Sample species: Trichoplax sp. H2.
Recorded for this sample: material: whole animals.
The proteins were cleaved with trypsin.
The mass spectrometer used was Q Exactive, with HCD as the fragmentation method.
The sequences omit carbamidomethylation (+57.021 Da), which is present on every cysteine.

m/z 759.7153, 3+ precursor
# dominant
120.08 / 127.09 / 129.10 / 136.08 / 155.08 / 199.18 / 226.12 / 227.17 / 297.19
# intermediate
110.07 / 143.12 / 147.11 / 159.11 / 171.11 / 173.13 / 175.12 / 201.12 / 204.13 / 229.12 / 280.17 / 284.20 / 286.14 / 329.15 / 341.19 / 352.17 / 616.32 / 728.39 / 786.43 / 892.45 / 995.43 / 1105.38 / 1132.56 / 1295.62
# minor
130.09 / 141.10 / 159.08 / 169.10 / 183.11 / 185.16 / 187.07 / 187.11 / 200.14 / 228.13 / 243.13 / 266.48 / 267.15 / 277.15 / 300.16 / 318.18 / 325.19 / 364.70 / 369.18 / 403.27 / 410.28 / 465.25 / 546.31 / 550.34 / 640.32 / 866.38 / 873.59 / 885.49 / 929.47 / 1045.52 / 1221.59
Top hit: GPAVGIDLGTTYSCVGIFQHGK (0.99)
Mods: only the fixed ones; Matched intensity: 66%; Bond coverage: 12 of 21; Neutral mass: 2276.124 Da
Matched peaks: 110.07 immonium H; 120.08 immonium F; 127.09 a2; 129.10 y1-H2O; 130.09 y1-NH3; 136.08 immonium Y; 141.10 int. PA-CO; 143.12 int. AV-CO; 147.11 y1; 155.08 b2; 159.08 int. GT; 169.10 int. PA; 171.11 int. AV; 187.11 y2-NH3; 201.12 int. ID-CO; 204.13 y2; 226.12 b3; 228.13 int. AVG; 229.12 int. ID; 286.14 int. GID; 297.19 a4; 318.18 int. GIF; 325.19 b4; 341.19 y3; 616.32 y5; 786.43 y7; 885.49 y8; 1045.52 y9; 1132.56 y10; 1295.62 y11